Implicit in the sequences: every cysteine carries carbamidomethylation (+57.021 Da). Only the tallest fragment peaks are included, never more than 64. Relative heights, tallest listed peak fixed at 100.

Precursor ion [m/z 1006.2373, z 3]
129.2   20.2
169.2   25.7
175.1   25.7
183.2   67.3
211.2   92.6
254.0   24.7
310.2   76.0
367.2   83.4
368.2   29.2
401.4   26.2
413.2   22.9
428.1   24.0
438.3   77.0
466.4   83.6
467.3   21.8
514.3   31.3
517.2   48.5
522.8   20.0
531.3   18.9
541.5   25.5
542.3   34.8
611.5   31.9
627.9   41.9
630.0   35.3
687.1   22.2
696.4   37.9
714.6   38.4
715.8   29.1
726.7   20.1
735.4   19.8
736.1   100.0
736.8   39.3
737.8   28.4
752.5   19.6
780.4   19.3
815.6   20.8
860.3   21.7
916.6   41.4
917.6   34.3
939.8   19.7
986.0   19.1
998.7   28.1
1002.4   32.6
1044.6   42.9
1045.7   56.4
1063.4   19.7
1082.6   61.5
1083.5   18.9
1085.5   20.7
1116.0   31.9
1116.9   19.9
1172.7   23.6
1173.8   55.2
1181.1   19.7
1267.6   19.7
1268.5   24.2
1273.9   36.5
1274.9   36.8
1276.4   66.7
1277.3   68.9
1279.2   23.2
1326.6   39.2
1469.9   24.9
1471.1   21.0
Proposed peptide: GVPLVPSDKLPIDTDPVTGAQTTSILLLR
Est. probability: 99%
Theoretical neutral mass: 3015.6856 Da; Error: +1.5 ppm; Backbone bonds with an ion: 15 of 28; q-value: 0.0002; Observed mass: 3015.690 Da
Explained peaks:
a2: 129.2
y1: 175.1
b3: 254.0
b4: 367.2
b4 13C: 368.2
y3: 401.4
b5: 466.4
b5 13C: 467.3
y4: 514.3
y9++: 522.8
y13++: 687.1
y6: 714.6
y14-H2O++: 726.7
y14++: 735.4
y7: 815.6
y8: 916.6
y9: 1044.6
y10: 1116.0
y10 13C: 1116.9
y11: 1172.7
y12: 1273.9
y12 13C: 1274.9
y24++: 1276.4
y14: 1469.9
y14 13C: 1471.1

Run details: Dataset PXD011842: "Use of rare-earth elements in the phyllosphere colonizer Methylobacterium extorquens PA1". Organism(s): Methylorubrum extorquens PA1. The sample: strain: PA1; material: bacterial cells. The protease here was trypsin. Instrument = Orbitrap Fusion; fragmentation = HCD. The fragment scans are low resolution (about ±0.5 m/z).